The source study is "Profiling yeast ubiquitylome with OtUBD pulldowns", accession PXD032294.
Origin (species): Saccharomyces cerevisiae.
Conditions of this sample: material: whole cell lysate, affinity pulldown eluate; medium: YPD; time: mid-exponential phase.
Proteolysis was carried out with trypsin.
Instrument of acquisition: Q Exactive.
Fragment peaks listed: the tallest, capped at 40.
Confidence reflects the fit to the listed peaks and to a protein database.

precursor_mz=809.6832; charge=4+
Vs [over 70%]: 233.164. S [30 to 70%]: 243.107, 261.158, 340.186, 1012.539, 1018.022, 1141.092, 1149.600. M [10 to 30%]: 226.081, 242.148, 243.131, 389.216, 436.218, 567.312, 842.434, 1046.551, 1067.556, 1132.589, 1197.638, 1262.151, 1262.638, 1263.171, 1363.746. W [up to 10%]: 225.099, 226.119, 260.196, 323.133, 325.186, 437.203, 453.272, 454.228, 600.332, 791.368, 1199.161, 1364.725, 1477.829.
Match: FLQNPLEIFVDDEAKLTLHGLQQYYIK
Estimated confidence: probable
Competing matches: -
Modified residues: none | Theoretical neutral mass: 3234.6965 Da | Matched intensity: 73% | Stretches of unproven order: F1-L2, N4-L6, I8-F9, D11-L18, Q22-Y25, I26-K27
Matched peaks: 233.164 a2, 242.148 internal LQ, 243.107 internal QN, 243.131 internal LE, 260.196 y2, 261.158 b2, 325.186 internal NPL, 340.186 internal PLE, 389.216 b3, 453.272 internal PLEI, 454.228 internal NPLE, 600.332 internal PLEIF, 842.434 b7, 1012.539 y8, 1018.022 y17++, 1067.556 y18++, 1141.092 b20++, 1149.600 y9, 1197.638 b21++, 1262.151 y21++